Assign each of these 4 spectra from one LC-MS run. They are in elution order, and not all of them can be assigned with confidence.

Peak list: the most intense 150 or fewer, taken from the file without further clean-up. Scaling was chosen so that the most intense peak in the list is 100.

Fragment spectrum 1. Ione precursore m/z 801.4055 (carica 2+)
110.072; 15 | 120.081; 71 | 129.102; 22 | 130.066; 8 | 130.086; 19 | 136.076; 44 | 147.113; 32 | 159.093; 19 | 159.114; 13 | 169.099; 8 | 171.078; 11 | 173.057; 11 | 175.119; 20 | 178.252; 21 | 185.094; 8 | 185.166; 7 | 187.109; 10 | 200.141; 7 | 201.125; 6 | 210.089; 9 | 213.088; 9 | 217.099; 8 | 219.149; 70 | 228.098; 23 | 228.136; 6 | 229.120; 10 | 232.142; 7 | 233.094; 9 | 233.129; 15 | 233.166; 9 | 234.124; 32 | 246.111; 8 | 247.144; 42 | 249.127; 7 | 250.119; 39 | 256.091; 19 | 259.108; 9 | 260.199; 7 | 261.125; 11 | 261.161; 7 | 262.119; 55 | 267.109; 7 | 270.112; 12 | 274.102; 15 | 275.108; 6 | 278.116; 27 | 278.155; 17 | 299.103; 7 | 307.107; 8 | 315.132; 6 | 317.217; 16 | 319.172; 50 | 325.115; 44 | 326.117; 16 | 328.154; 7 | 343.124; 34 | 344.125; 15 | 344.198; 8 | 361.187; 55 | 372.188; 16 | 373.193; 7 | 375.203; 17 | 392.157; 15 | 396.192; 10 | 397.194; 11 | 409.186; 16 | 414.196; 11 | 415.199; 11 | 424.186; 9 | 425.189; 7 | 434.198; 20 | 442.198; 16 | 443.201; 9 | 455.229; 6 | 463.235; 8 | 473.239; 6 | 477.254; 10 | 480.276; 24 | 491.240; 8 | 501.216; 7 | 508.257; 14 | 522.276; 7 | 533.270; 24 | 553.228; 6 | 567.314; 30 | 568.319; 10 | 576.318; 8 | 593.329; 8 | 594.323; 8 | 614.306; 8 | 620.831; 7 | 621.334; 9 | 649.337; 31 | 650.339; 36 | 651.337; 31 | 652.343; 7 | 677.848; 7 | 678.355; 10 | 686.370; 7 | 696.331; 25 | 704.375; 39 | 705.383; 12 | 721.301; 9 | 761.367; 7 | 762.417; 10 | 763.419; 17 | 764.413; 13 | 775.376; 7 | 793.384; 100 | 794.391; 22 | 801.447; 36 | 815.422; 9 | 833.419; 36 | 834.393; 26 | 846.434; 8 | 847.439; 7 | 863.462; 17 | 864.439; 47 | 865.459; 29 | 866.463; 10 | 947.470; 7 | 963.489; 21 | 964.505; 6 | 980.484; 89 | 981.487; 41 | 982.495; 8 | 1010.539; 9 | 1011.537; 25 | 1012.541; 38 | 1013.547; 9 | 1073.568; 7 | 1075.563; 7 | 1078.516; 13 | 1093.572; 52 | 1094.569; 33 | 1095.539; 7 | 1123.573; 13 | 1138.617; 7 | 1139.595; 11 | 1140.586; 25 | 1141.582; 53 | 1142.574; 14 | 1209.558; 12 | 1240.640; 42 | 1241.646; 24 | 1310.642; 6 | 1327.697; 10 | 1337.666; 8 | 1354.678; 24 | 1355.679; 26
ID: VFNFLFEHSYGLK as its M+1 isotope (prob. 90%)
Chemical formula: C79H109N17O19
Calculated mass: 1599.8086 Da
Protein: Uncharacterized protein (Moth_0366, Q2RLI9)
Precursor neutral mass: 1600.796 Da (M+1 peak)
Peak identities:
110.072  Imm-H
120.081  Imm-F
129.102  y1-H2O
130.086  y1-NH3
136.076  Imm-Y
147.113  y1
219.149  a2
247.144  b2
260.199  y2
317.217  y3
361.187  b3
375.203  int NFL
409.186  int FNF
480.276  y4
508.257  b4
567.314  y5
568.319  y5 iso1
621.334  b5
677.848  y11 2+
678.355  y11 2+ iso1
686.370  y6-H2O
704.375  y6
705.383  y6 iso1
833.419  y7
980.484  y8
981.487  y8 iso1
982.495  y8 iso2
1075.563  y9-H2O
1093.572  y9
1094.569  y9 iso1
1240.640  y10
1241.646  y10 iso1
1337.666  y11-NH3
1354.678  y11
1355.679  y11 iso1

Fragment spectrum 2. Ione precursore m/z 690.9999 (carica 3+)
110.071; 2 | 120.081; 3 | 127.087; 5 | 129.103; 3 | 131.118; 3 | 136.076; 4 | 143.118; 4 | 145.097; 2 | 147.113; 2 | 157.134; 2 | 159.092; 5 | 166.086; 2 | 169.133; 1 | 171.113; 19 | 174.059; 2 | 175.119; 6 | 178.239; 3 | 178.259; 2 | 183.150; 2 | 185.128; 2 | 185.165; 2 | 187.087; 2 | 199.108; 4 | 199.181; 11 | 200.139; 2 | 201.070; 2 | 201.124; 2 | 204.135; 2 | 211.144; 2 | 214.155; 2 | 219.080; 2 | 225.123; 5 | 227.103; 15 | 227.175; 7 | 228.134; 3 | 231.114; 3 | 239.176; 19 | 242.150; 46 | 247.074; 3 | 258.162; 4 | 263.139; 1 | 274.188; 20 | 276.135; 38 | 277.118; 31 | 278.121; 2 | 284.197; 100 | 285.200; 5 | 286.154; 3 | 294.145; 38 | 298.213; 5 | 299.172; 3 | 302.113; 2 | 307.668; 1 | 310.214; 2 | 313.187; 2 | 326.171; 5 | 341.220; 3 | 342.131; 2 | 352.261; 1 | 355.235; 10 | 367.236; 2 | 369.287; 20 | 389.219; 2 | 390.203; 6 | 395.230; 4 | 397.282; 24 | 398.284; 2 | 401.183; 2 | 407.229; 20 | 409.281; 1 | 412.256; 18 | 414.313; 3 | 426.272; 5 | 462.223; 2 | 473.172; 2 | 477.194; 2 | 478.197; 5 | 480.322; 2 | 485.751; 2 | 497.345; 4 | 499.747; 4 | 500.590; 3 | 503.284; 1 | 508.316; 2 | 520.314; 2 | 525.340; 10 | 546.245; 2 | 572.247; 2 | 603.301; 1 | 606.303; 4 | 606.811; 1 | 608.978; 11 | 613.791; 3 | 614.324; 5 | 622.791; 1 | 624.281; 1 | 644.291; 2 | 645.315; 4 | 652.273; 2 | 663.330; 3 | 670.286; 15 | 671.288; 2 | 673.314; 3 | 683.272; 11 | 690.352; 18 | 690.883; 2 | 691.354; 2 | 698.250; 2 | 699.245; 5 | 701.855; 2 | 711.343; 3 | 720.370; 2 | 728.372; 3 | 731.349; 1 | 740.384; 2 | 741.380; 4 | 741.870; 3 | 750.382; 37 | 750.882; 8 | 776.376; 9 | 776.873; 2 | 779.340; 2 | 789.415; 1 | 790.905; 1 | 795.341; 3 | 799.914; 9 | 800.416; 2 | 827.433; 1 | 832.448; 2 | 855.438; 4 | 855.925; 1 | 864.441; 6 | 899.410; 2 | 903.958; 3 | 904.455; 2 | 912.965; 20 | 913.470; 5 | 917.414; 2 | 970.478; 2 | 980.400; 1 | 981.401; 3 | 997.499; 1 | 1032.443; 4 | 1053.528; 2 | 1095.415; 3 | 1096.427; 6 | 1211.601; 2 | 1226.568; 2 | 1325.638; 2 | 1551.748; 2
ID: MDPEVPLVVPEVNPQDVR plus a calcium ion in place of two protons (+37.947 Da), site not determined (prob. 90%)
Protein: Aspartate-semialdehyde dehydrogenase (asd, Q2RJK9)
Precursor neutral mass: 2069.978 Da
Peak identities:
175.119  y1
219.080  a2
247.074  b2
274.188  y2
307.668  y5 2+
389.219  y3
473.172  b4
546.245  y9 2+
572.247  b5
608.978  y16 3+
614.324  y5
645.315  y11 2+
701.855  y12 2+
711.343  y6-NH3
728.372  y6
741.380  y13-H2O 2+
741.870  y13-NH3 2+
750.382  y13 2+
750.882  y13 2+ iso1
790.905  y14-H2O 2+
799.914  y14 2+
800.416  y14 2+ iso1
827.433  y7
855.438  y15-H2O 2+
855.925  y15-NH3 2+
864.441  y15 2+
903.958  y16-H2O 2+
904.455  y16-H2O 2+ iso1
912.965  y16 2+
913.470  y16 2+ iso1
970.478  y17 2+

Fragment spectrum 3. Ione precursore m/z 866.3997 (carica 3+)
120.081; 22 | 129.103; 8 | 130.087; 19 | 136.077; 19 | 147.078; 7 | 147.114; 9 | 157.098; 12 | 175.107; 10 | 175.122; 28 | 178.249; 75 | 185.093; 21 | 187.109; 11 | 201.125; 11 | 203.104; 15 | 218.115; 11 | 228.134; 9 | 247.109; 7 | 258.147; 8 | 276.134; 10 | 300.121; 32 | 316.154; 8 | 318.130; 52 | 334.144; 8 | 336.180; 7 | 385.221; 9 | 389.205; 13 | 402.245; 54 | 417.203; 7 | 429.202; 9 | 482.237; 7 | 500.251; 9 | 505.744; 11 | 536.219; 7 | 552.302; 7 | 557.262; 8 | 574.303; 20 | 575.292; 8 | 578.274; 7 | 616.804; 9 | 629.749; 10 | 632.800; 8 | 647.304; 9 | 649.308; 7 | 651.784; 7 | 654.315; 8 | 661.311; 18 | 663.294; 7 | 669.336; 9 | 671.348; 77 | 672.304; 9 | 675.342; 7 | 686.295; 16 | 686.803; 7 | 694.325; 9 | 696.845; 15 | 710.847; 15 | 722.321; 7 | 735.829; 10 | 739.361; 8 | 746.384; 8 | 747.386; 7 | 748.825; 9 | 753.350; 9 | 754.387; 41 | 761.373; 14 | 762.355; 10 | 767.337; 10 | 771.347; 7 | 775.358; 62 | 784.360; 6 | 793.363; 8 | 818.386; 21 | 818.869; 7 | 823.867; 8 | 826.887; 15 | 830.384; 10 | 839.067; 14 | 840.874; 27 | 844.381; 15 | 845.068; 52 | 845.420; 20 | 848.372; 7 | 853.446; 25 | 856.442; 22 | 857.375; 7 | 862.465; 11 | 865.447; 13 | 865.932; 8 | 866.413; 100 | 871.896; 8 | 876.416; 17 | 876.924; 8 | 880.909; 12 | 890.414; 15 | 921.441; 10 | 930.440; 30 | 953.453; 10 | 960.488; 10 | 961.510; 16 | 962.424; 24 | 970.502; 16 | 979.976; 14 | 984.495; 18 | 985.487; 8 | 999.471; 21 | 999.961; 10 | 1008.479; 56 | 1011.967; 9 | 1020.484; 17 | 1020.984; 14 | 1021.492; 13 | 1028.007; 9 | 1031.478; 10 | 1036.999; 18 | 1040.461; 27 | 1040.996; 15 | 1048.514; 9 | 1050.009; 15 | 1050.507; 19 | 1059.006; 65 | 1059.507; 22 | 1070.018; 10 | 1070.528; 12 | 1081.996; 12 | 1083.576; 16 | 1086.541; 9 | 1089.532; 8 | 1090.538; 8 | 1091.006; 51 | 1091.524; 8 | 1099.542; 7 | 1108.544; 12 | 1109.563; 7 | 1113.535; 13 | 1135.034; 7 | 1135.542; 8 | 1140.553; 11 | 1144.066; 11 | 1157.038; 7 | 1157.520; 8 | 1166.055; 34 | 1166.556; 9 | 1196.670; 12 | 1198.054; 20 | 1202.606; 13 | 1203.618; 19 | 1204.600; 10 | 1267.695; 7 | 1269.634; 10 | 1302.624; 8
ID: TTDVTGVVNLPEGVEMVM[+15.9949]PGDNIR, carrying a calcium ion in place of two protons (+37.947 Da) at an undetermined site (prob. 40%)
Precursor neutral mass: 2596.177 Da
Peak identities:
175.107  a2
175.122  y1
185.093  b2-H2O
203.104  b2
258.147  int VTG
300.121  b3-H2O
318.130  b3
336.180  y6 2+
385.221  y3-NH3
389.205  a4
402.245  y3
417.203  b4
500.251  y4-NH3
557.262  b6-H2O
574.303  y5
654.315  y6-NH3
671.348  y6
754.387  y7-CH4SO
818.386  y7
845.068  prec-CH4SO 3+
930.440  y17-CH4SO 2+
962.424  y17 2+
979.976  y18-CH4SO 2+
984.495  y9-CH4SO
1008.479  y19-CH4SO 2+
1011.967  y18 2+
1031.478  y9-NH3
1040.461  y19 2+
1048.514  y9
1059.006  y20-CH4SO 2+
1059.507  y20-CH4SO 2+ iso1
1081.996  y20-H2O 2+
1091.006  y20 2+
1108.544  y21-CH4SO 2+
1113.535  y10-CH4SO
1140.553  y21 2+
1166.055  y22-CH4SO 2+
1166.556  y22-CH4SO 2+ iso1
1198.054  y22 2+
1269.634  y12-CH4SO

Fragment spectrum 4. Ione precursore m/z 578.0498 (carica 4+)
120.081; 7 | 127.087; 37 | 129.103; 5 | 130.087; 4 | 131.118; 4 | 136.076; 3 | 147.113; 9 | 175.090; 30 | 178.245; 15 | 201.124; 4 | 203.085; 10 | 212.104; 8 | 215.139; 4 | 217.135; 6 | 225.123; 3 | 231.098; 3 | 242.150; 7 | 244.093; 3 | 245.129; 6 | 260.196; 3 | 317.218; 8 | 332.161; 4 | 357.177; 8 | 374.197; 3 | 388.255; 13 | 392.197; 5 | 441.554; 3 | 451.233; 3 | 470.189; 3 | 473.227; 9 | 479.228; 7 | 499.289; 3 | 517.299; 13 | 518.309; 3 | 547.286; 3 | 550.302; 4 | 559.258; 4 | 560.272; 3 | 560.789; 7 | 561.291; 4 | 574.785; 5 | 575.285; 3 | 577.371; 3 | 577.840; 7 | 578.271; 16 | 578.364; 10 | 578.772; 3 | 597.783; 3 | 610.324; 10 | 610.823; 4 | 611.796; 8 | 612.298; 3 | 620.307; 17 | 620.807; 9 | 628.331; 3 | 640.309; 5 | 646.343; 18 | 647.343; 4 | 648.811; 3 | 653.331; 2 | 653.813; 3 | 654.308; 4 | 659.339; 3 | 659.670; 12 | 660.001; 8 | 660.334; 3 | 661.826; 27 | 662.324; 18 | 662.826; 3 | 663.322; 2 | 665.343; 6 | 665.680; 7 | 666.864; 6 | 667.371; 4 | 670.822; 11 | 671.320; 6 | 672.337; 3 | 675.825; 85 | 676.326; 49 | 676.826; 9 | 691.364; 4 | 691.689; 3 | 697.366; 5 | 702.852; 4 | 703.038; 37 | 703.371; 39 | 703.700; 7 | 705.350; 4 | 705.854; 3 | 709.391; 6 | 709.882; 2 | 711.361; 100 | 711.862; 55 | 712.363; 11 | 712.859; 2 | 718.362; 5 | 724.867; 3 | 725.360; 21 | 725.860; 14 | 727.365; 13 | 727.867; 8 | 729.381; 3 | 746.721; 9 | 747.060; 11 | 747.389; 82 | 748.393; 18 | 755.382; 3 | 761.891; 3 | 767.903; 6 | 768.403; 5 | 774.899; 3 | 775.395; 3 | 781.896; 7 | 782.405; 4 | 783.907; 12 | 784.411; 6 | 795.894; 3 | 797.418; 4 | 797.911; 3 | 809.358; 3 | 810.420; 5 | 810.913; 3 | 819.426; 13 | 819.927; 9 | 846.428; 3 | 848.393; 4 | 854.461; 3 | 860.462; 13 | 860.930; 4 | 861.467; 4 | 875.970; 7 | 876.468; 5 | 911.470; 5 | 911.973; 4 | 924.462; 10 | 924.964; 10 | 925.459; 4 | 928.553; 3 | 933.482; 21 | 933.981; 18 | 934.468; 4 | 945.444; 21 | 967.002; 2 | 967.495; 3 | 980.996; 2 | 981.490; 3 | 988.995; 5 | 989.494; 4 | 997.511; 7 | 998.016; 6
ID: unassigned
Precursor neutral mass: 2308.170 Da

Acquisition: Species sampled: Moorella thermoacetica ATCC 39073. The sample: strain: ATCC 39073. enzyme=trypsin. MS2 spectra: HCD, acquired on Orbitrap Fusion Lumos.